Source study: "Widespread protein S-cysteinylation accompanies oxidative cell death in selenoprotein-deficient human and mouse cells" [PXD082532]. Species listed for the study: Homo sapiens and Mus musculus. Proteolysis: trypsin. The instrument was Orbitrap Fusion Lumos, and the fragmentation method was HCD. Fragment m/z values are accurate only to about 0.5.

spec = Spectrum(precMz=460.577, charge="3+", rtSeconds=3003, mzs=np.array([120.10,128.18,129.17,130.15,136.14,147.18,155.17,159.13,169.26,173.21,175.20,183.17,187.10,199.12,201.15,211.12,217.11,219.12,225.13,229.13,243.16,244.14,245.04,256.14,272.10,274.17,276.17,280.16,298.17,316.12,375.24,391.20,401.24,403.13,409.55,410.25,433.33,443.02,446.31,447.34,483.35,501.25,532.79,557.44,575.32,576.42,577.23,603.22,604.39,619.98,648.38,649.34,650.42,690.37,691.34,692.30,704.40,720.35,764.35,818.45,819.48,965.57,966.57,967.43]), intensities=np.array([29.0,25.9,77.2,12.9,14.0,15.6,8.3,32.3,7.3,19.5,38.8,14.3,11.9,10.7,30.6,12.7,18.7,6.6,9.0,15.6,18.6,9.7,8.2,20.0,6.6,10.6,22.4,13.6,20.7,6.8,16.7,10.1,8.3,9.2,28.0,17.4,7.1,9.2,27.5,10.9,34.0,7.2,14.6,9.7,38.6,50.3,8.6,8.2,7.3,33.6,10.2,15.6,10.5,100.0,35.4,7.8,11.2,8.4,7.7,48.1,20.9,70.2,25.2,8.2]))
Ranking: {"[+42.0106]-VSSVFKDEATVR": 0.85}
Modified residues: acetylation on the N-terminus; Formula: C60H98N16O21; Backbone bonds with an ion: 10 of 11; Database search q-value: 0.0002; Source protein: Ran GTPase-activating protein 1 (RANGAP1, P46060); Organism: Homo sapiens; Measured neutral mass: 1378.709 Da; Order not shown by the fragments: K6-D7
Peak labels:
175.20  y_1
274.17  y_2
375.24  y_3
446.31  y_4
575.32  y_5
818.45  y_7
965.57  y_8
483.35  y_8(2+)
532.79  y_9(2+)
576.42  y_10(2+)
619.98  y_11(2+)
229.13  b_2
316.12  b_3
603.22  b_11(2+)
211.12  b_2-H2O
298.17  b_3-H2O
201.15  a_2
690.37  y_6 or b_6
120.10  F immonium
447.34  y_4 M+1
819.48  y_7 M+1
966.57  y_8 M+1